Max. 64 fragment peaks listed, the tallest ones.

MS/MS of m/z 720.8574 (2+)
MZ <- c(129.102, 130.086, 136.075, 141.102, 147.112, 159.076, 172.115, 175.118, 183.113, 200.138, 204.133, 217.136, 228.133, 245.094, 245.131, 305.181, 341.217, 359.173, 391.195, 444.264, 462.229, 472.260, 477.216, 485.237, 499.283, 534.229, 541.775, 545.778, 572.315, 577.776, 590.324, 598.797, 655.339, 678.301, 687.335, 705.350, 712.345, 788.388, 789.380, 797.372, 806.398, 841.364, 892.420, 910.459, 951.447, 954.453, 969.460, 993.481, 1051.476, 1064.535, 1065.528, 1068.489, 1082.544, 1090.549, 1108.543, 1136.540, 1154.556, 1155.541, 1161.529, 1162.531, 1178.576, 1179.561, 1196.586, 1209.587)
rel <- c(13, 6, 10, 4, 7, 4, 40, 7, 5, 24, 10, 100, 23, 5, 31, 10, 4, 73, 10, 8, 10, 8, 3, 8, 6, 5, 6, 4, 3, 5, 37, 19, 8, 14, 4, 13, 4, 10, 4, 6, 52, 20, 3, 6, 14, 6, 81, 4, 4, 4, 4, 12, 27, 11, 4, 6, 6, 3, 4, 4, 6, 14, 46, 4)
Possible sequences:
#1 MINLYTDRETGK (confidence 99%)
Modifications: none
Calculated mass: 1439.7079 Da
Precursor mass error: -5.3 ppm
Share of listed intensity explained: 77%
Cleavages seen: 10 of 11
Taxon: Homo sapiens
Order taken from the database: R8-E9
Annotated peaks:
y1-H2O+ 129.10
y1-NH3+ 130.09
immonium Y 136.08
y1+ 147.11
TG internal 159.08
IN-CO internal 200.14
y2+ 204.13
a2+ 217.14
IN internal 228.13
b2+ 245.13
y3+ 305.18
INL internal 341.22
b3+ 359.17
NLY internal 391.20
a4+ 444.26
b4+ 472.26
y8++ 485.24
y9++ 541.78
y5-H2O+ 572.32
y5+ 590.32
y10++ 598.80
y11++ 655.34
y6-H2O+ 687.34
y6+ 705.35
precursor-NH3++ 712.35
y7-H2O+ 788.39
y7+ 806.40
y8-H2O+ 951.45
y8+ 969.46
y9-H2O+ 1064.54
y9+ 1082.54
a9+ 1108.54
b9+ 1136.54
y10-H2O+ 1178.58
y10-NH3+ 1179.56
y10+ 1196.59

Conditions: The sample material stems from Homo sapiens. Spectra were acquired by HCD fragmentation.